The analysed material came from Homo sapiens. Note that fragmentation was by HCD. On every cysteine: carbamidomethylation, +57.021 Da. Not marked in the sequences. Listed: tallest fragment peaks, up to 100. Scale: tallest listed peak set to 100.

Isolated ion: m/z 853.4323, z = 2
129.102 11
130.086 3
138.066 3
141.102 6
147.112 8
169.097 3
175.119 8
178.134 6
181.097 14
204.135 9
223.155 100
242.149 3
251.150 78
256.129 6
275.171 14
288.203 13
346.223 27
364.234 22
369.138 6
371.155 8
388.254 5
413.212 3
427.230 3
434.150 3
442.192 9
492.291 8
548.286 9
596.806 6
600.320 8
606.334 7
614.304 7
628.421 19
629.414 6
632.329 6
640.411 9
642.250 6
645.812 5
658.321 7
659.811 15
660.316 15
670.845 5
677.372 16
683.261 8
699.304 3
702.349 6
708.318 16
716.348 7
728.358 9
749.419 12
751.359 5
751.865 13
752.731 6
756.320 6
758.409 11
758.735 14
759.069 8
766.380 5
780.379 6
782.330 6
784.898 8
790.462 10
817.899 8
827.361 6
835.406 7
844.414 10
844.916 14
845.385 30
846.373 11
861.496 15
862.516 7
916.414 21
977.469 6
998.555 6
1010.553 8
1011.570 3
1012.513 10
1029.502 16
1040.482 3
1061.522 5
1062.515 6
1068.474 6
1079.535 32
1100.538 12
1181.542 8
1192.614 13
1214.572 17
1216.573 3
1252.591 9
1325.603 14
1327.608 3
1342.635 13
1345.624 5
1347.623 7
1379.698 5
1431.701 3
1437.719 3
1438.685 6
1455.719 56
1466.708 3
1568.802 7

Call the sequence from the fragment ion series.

The precursor appears at m/z 853.4323 with charge 2+; its neutral mass is 1704.850 Da.

y series, C-terminal end first, starting from the mass of water plus a proton (19.018):
y1 147.112: +128.094 = K
y2 204.135: +57.023 = G
y3 275.171: +71.036 = A
y4 388.254: +113.083 = L/I
y5 548.286: +160.032 = C(+57.02)
y6 708.318: +160.032 = C(+57.02)
y7 845.385: +137.067 = H
y8 916.414: +71.029 = A
y9 1029.502: +113.088 = L/I
y10 1100.538: +71.036 = A
y11 1214.572: +114.034 = N
y12 1342.635: +128.063 = Q
y13 1455.719: +113.084 = L/I
y14 1568.802: +113.083 = L/I
The whole peptide (MH+) lies 137.06 above the last y ion, matching H

b series, read from the N-terminus, beginning at a proton (1.007):
b2 251.150: +250.143 = perhaps H + L/I (order unknown)
b3 364.234: +113.084 = L/I
b4 492.291: +128.057 = Q
b5 606.334: +114.043 = N
b6 677.372: +71.038 = A
b7 790.462: +113.090 = L/I
b8 861.496: +71.034 = A
b9 998.555: +137.059 = H
b(n) 1431.701: +433.146 = an unassigned stretch
What is left from the last b ion to MH+ less water: 256.15 = perhaps K + Q (order unknown)

With a calculated mass of 1704.855 Da, HIIQNALAHCCLAGK is the matched peptide. The steps do not tell L from I, so the letters chosen there are not shown by the ladders.

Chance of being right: 0.99
Labelled peaks:
147.112	y1
204.135	y2
275.171	y3
388.254	y4
548.286	y5
708.318	y6
845.385	y7
916.414	y8
1029.502	y9
1100.538	y10
1214.572	y11
1342.635	y12
1455.719	y13
728.358	y13^2
1568.802	y14
784.898	y14^2
251.150	b2
364.234	b3
492.291	b4
606.334	b5
677.372	b6
790.462	b7
861.496	b8
998.555	b9
659.811	b11^2
1431.701	b12
716.348	b12^2
751.865	b13^2
780.379	b14^2
129.102	y1-H2O
130.086	y1-NH3
1325.603	y12-NH3
1438.685	y13-NH3
346.223	b3-H2O
223.155	a2
844.916	precursor-NH3^2
242.149	internal IQ
427.230	internal IQNA
434.150	internal CCL
660.316	b11^2 M+1